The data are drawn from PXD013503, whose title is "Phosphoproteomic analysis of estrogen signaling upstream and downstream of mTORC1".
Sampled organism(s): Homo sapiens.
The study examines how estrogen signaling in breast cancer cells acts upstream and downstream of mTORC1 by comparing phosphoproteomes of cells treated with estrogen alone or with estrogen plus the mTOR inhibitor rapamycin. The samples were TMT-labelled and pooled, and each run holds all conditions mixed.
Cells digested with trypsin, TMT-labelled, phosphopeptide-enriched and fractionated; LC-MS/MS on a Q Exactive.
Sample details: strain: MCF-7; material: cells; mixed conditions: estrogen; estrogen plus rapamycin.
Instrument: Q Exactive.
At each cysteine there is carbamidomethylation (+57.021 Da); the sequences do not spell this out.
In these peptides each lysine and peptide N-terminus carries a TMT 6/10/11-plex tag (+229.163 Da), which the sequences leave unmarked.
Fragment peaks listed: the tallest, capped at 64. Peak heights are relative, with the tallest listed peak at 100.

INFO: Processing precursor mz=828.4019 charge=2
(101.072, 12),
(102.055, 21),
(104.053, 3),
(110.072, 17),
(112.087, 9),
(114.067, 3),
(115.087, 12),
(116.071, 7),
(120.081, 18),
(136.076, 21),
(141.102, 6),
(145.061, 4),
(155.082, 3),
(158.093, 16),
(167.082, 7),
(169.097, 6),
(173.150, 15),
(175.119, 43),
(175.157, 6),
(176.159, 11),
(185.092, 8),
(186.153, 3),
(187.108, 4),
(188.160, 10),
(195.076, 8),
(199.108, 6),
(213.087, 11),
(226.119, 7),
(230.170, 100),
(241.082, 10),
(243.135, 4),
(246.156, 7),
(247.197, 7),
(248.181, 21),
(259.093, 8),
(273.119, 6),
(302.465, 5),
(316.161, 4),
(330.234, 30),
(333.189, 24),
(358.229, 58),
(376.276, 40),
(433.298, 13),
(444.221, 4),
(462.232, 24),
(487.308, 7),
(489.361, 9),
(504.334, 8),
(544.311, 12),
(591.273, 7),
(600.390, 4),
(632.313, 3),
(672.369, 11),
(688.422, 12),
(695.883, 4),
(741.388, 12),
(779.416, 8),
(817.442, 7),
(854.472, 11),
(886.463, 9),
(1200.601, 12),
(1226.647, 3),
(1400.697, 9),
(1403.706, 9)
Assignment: QWQS[Phospho]LIEESAR, 99%
Modifications: phosphorylation on S4; Elemental formula: C66[13C]4H112N18[15N]O25P; Precursor mass error: -1.6 ppm; Matched intensity: 54%; Bond coverage: 9 of 10; Taxon: Homo sapiens; Order not shown by the fragments: none
Assignments:
101.072 immonium Q
102.055 immonium E
112.087 immonium R-17
158.093 y1-17
175.119 y1
230.170 tag ion
246.156 y2
316.161 y3-17
330.234 a1
333.189 y3
358.229 b1
444.221 y4-18
462.232 y4
544.311 b2
591.273 y5
672.369 b3
741.388 b4-98
779.416 prec-98^2+
817.442 y7
854.472 b5-98
886.463 y8-98
1200.601 y10-98